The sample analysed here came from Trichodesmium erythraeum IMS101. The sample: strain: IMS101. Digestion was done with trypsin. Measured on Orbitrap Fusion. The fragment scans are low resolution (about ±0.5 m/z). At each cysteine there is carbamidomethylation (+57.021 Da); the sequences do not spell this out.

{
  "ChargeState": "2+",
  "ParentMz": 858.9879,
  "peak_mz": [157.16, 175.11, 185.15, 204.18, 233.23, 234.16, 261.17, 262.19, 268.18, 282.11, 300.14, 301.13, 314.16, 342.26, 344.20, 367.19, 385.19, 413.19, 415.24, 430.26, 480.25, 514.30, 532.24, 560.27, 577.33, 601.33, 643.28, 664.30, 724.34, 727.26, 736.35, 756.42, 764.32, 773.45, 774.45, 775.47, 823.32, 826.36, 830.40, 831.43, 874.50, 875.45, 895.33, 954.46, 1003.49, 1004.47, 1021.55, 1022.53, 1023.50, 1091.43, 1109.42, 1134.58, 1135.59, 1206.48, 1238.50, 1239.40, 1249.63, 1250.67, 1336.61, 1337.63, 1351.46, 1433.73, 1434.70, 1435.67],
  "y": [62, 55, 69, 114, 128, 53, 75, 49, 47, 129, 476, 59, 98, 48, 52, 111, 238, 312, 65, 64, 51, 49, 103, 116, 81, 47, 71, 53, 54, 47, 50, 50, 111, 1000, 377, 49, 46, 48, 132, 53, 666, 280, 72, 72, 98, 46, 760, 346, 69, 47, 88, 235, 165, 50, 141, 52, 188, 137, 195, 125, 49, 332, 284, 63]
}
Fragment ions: 175.11 (y1 +R); 430.26 (y4 +AIA); 577.33 (y5 +F); 773.45 (y7 +PV); 874.50 (y8 +T); 1021.55 (y9 +F); 1134.58 (y10 +L); 1249.63 (y11 +D); 1336.61 (y12 +S); 1433.73 (y13 +P); 157.16 (y1-H2O); 342.26 (y3-NH3); 413.19 (y4-NH3); 560.27 (y5-NH3); 756.42 (y7-NH3); 1003.49 (y9-H2O); 826.36 (b8-NH3); 774.45 (y7 isotope); 875.45 (y8 isotope); 1022.53 (y9 isotope); 1135.59 (y10 isotope); 1250.67 (y11 isotope); 1337.63 (y12 isotope); 1434.70 (y13 isotope)
Top candidate: LGIPSDLFTPVFAIAR
Est. probability: 99%
PTMs: none
Error: +0.1 ppm
Bonds covered: 10 of 15
From protein: Citrate synthase (Tery_1580, Q115G4)
Location: 327-342
Organism: Trichodesmium erythraeum
Order not shown by the fragments: L1-I3, P10-V11, A13-A15